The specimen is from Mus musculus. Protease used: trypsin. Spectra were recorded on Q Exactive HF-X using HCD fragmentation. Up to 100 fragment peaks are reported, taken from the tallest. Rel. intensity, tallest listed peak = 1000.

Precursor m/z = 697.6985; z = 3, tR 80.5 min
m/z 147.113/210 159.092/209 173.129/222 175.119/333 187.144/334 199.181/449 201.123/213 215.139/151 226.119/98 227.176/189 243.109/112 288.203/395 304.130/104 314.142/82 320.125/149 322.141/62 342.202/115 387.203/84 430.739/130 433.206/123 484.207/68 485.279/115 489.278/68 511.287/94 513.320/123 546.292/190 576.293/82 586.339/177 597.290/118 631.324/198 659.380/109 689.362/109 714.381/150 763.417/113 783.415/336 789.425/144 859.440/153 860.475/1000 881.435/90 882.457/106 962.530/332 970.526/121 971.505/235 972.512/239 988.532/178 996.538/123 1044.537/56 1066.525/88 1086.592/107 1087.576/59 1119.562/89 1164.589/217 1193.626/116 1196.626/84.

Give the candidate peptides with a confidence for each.
LIDFGIANQMQPDTTSIVK
Confidence: 99%
Other candidates: none

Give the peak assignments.
147.11 y1
199.18 a2
215.14 y4-NH3++
227.18 b2
320.13 int DFG
342.20 b3
430.74 y8++
433.21 int IDFG
489.28 b4
546.29 b5
659.38 b6
763.42 y7
860.48 y8
970.53 y9-H2O
971.51 y9-NH3
972.51 b9
988.53 y9
1119.56 y10